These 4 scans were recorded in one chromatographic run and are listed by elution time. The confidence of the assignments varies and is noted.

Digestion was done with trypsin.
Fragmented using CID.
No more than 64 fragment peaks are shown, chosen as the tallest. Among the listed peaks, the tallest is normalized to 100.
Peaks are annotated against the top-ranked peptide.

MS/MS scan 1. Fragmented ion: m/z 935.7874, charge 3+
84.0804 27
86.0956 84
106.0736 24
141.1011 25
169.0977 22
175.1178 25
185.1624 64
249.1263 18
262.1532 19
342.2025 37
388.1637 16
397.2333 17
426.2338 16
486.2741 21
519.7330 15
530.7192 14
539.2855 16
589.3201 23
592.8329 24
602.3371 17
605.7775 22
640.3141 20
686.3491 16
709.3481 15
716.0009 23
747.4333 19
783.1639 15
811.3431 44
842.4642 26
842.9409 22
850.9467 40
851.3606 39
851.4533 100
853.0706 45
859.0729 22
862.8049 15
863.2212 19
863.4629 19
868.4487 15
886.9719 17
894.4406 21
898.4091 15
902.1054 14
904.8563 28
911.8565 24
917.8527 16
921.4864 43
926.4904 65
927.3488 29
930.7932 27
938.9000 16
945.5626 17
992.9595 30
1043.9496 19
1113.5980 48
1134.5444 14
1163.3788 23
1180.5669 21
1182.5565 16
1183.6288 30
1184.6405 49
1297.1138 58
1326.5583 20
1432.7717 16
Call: unknown

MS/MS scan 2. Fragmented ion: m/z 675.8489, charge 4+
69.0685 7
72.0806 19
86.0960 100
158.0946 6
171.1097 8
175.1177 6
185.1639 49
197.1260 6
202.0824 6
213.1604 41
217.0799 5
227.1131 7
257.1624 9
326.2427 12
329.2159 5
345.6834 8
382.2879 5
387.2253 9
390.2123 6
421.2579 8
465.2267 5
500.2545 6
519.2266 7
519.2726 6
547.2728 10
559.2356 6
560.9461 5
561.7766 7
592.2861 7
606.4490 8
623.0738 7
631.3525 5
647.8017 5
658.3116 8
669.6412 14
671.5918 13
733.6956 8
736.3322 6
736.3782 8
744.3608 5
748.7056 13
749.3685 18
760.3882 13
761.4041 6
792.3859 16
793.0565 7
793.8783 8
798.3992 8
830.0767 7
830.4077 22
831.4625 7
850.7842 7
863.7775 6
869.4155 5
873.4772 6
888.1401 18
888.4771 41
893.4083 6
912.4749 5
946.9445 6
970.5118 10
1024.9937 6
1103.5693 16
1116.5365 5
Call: unknown

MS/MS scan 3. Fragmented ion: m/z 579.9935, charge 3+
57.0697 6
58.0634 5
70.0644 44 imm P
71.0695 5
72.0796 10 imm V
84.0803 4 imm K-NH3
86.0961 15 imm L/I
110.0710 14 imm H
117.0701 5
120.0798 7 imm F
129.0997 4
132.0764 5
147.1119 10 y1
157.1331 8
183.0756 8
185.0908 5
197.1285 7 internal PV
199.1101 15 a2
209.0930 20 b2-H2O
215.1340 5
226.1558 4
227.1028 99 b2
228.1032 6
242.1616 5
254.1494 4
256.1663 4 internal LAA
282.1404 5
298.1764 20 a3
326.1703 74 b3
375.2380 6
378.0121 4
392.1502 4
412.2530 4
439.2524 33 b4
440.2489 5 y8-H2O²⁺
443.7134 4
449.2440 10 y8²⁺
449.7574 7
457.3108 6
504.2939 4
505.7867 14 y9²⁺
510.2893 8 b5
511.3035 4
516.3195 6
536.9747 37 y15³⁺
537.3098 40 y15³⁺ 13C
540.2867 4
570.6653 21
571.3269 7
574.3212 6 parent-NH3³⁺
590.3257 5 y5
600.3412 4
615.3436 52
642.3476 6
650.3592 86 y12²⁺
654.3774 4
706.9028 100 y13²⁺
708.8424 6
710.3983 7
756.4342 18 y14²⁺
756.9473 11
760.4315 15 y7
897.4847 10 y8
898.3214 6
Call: [+27.9949]-TPVLAAFLHGISNNKK
Conf.: 0.90

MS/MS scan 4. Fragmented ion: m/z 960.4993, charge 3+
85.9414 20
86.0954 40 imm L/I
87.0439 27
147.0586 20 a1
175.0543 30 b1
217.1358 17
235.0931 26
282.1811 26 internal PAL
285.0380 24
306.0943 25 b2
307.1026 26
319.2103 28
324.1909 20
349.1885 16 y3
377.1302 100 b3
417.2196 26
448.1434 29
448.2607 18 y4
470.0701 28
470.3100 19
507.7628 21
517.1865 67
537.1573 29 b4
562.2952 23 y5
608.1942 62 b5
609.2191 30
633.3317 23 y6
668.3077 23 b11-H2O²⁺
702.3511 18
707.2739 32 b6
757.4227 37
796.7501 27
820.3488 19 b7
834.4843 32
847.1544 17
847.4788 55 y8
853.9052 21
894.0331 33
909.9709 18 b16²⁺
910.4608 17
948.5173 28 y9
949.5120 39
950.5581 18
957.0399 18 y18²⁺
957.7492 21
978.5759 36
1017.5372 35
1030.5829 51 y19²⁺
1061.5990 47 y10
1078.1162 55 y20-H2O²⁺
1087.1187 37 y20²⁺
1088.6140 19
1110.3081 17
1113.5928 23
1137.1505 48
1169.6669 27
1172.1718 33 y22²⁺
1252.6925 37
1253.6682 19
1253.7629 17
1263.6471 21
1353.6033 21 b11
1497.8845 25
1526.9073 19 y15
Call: [+43.0058]-MMAC[+57.0215]AVIFETRPALALITTIANVAMK
Conf.: 0.90